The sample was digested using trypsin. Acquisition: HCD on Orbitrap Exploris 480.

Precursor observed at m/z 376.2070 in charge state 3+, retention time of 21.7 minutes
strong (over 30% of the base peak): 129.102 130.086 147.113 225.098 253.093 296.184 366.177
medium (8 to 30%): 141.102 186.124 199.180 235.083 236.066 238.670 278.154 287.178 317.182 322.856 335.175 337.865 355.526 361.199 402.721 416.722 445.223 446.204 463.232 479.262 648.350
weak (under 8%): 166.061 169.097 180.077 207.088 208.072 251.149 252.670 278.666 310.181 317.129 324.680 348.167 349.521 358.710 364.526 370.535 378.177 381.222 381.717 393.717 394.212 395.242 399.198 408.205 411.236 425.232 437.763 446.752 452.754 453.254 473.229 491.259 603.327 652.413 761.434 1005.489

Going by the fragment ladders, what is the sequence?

With m/z 376.2070 and charge 3+, the precursor has a neutral mass of 1125.599 Da.

Start at 19.018 (water plus a proton) and follow the y series from the C-terminus:
y1 147.113: +128.095 = K
y2 278.154: +131.041 = M
y3 335.175: +57.021 = G
y4 463.232: +128.057 = Q
y5 648.350: +185.118 = K(+57.02)
y6 761.434: +113.084 = L/I
Step from the final y ion to the whole peptide (MH+): 365.17 = a stretch that the mass alone does not identify

Beginning at a proton (1.007), read the b ions from the N-terminus:
b2 253.093: +252.086 = a mass that would fit D + H
b3 366.177: +113.084 = L/I
b4 479.262: +113.085 = L/I

Partial sequence: [252.086 Da]LLK[Carbamidomethyl]QGMK. Each L may be isoleucine.

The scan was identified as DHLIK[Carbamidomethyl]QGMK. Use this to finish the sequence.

DH weighs 252.086, for the gap of 252.086.
Total: 1125.596 Da calculated, 1125.599 Da from the precursor.

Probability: 90%
Peak annotations: 129.102 y1-H2O; 130.086 y1-NH3; 147.113 y1; 225.098 a2; 235.083 b2-H2O; 251.149 internal-HL; 253.093 b2; 278.154 y2; 317.129 internal-QGM; 324.680 y5++; 335.175 y3; 337.865 y8+++; 348.167 b3-H2O; 366.177 b3; 381.222 y6++; 416.722 b7-NH3++; 425.232 b7++; 437.763 y7++; 445.223 y4-H2O; 446.204 y4-NH3; 463.232 y4; 479.262 b4; 648.350 y5; 761.434 y6